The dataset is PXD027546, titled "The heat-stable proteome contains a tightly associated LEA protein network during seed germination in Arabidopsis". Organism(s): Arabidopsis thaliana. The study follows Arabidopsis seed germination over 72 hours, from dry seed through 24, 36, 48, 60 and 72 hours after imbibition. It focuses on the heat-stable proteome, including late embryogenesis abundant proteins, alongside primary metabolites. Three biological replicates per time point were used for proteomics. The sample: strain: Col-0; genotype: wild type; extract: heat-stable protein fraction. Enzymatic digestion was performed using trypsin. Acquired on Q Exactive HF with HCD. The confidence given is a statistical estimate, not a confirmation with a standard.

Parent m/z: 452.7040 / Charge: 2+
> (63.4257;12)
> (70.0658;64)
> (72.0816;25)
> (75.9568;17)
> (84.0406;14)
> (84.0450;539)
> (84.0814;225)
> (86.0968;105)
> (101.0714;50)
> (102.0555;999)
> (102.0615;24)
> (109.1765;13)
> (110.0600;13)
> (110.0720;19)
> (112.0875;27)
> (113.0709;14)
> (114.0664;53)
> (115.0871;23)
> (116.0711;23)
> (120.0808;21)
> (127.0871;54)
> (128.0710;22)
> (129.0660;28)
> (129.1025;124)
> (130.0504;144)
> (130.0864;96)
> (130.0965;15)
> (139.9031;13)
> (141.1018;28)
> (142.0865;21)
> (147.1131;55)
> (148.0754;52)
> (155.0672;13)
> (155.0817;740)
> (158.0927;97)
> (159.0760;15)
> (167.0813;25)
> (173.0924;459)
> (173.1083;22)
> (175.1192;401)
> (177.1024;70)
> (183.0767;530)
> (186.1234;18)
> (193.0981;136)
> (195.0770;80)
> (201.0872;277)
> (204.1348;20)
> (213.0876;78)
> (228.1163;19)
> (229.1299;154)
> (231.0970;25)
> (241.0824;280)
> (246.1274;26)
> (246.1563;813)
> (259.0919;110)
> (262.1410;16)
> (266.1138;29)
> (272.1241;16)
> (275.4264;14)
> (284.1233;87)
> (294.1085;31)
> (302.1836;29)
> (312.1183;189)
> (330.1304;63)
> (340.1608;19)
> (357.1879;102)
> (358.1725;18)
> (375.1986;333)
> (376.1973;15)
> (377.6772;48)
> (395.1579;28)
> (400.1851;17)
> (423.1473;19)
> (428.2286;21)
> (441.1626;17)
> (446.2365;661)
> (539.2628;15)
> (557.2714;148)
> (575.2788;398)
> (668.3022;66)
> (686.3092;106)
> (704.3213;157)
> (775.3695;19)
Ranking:
1. EAEEAEAR (0.99)
Modifications: none
Chemical formula: C35H57N11O17
Precursor error: +0.1 ppm
Backbone bonds with an ion: 6 of 7
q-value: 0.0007
Observed mass: 903.393 Da
Peak assignments:
a1	102.06
y2	246.16
y4	446.24
imm E-H2O	84.05
b2-H2O	183.08
a2	173.09
y1	175.12
y5	575.28
y3	375.20
internal-EE-H2O	241.08
b2	201.09
b3-H2O	312.12
y6	704.32
y2-NH3	229.13
y5-H2O	557.27
internal-EE	259.09
y6-H2O	686.31
y3-H2O	357.19
y1-NH3	158.09
b3	330.13
imm R-NH3	112.09
internal-EE-CO	231.10
y4-H2O	428.23
y3-NH3	358.17
b4-H2O	441.16
internal-AEA	272.12